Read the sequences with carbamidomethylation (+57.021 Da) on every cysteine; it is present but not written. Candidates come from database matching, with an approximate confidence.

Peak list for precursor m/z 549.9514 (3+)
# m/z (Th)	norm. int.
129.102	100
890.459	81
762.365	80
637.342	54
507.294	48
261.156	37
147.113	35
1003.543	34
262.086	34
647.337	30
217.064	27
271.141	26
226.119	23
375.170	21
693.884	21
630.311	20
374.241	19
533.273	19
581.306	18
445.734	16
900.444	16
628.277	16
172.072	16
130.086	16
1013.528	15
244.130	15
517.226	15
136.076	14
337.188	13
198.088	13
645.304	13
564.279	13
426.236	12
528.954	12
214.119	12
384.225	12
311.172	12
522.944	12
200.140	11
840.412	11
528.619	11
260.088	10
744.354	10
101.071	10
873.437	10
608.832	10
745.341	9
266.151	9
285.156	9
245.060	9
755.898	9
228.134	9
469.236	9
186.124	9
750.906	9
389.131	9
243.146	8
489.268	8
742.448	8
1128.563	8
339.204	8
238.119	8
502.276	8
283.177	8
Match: M(+15.99)NIGNVIKDGTDINK, 0.99
Modifications: oxidation on M1; Chemical formula: C68H118N20O25S; Bonds covered: 12 of 14
Peak labels: {"129.102": "y1-H2O", "130.086": "y1-NH3", "147.113": "y1", "172.072": "internal-GN", "186.124": "internal-NV-CO", "198.088": "b2-CH4SO", "200.140": "internal-NI-CO", "214.119": "internal-NV", "228.134": "internal-NI", "243.146": "y2-H2O", "244.130": "y2-NH3", "245.060": "b2-NH3", "261.156": "y2", "262.086": "b2", "271.141": "internal-GNV", "285.156": "internal-NIG", "311.172": "b3-CH4SO", "374.241": "y3", "375.170": "b3", "384.225": "internal-IGNV", "389.131": "internal-DGTD", "445.734": "y8++", "489.268": "y4", "502.276": "y9++", "528.619": "prec-CH4SO+++", "528.954": "prec-CH4SO+++ M+1", "581.306": "b6-CH4SO", "608.832": "y11++", "628.277": "b6-NH3", "630.311": "y6-NH3", "637.342": "y12++", "645.304": "b6", "647.337": "y6", "693.884": "y13++", "744.354": "y7-H2O", "745.341": "y7-NH3", "750.906": "y14++", "762.365": "y7", "873.437": "y8-NH3", "890.459": "y8", "1003.543": "y9"}

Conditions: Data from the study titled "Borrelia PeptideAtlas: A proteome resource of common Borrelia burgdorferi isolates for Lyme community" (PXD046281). organism=Borreliella burgdorferi. Experimental condition: run type: fraction series; strain: B31-5A4; extract: total proteome, high pH reversed-phase fractionation; fraction: fraction 13.